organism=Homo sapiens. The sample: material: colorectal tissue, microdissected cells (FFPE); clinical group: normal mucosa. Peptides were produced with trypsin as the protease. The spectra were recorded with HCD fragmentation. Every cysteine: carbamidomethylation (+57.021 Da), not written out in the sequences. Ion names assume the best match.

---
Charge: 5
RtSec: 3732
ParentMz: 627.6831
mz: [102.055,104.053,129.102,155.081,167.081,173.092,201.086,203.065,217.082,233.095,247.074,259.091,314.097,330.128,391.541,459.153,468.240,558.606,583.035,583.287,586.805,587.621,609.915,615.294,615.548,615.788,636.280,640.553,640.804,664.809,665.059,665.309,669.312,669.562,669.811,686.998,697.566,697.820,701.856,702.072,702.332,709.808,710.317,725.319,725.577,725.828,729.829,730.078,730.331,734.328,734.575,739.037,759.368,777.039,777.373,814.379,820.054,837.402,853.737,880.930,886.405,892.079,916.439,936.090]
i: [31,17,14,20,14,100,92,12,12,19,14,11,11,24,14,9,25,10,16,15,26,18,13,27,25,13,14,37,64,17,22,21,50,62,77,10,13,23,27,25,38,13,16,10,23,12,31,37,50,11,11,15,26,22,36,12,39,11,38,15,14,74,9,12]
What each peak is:
imm. E: 102.055
imm. M: 104.053
y(1)-H2O: 129.102
a(2): 173.092
b(2): 201.086
b(3): 330.128
y(11) 3+: 391.541
y(13) 3+: 468.240
y(16) 3+: 558.606
y(11) 2+: 586.805
y(17) 3+: 587.621
y(13) 2+: 701.856
y(14) 2+: 759.368
y(22) 3+: 777.039
y(22) 3+ 13C: 777.373
y(23) 3+: 820.054
y(24) 3+: 853.737
y(17) 2+: 880.930
y(25) 3+: 892.079
y(18) 2+: 916.439
Best match: AEEMDTEDRPEASGVDTEPRSGGREANTK (probable)
PTMs: none | Mass error: -2.0 ppm | Bond coverage: 12 of 28 | Protein's organism: Homo sapiens | Neutral mass: 3133.379 Da | Order not shown by the fragments: A1-E2, D8-E11, G14-V15, T17-E18, P19-K29